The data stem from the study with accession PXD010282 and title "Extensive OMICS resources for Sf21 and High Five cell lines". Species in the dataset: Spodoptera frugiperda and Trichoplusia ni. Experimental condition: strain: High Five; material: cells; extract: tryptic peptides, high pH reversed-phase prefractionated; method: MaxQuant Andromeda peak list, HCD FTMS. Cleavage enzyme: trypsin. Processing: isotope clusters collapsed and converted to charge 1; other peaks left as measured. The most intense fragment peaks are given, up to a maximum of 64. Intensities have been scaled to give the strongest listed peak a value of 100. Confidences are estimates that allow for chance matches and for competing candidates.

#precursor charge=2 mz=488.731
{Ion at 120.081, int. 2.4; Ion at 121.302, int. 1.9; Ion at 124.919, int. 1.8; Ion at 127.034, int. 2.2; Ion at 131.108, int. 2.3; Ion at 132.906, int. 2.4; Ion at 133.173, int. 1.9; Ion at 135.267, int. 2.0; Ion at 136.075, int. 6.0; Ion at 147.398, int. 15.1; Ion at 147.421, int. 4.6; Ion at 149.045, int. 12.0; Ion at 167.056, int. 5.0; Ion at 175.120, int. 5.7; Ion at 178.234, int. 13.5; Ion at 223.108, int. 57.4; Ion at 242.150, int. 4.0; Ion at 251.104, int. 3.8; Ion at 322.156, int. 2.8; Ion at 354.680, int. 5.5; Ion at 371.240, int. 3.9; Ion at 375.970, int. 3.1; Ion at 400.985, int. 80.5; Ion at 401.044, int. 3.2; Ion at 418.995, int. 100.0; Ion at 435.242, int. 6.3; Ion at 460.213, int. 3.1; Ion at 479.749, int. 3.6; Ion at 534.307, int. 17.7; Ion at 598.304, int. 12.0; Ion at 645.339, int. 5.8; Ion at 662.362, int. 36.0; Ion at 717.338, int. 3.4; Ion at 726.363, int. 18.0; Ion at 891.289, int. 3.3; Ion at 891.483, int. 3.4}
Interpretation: SYQYIM(+15.99)R [secure]
Modified residues: oxidation on M6
Matched intensity: 37%
Cleavages seen: 5 of 6
Species: Trichoplusia ni
Order taken from the database: S1-Y2
Assignments: 175.120 (y1), 322.156 (y2), 435.242 (y3), 598.304 (y4), 726.363 (y5), 251.104 (b2), 371.240 (y3-64), 534.307 (y4-64), 662.362 (y5-64), 223.108 (a2), 136.075 (imm(Y))